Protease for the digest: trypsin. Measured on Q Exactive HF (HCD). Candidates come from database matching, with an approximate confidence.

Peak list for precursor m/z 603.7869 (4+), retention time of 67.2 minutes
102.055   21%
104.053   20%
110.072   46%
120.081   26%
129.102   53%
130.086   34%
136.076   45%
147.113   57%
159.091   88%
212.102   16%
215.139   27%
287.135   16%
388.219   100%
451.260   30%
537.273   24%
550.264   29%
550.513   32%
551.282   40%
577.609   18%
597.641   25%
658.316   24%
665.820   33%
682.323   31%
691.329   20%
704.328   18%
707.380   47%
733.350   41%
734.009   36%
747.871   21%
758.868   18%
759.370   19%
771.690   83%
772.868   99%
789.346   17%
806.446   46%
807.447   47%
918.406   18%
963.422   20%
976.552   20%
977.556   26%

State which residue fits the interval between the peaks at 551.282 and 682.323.
Taking the difference yields 131.041, in agreement with methionine (M), residue mass 131.040.

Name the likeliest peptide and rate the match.
VN[Deamidated]SRAEMEIGRYHWMYPGSK (0.90)

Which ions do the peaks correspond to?
y1 147.11, y4 388.22, y5 551.28, y6 682.32, y11(2+) 691.33, y12(2+) 747.87, y18(3+) 733.35, y18(4+) 550.26, y19(3+) 771.69, b6 658.32, b8 918.41, b13(2+) 772.87, b14(3+) 577.61, y1-H2O 129.10, y1-NH3 130.09, imm(E) 102.06, imm(M) 104.05, imm(H) 110.07, imm(Y) 136.08, imm(W) 159.09, y18(4+) M+1 550.51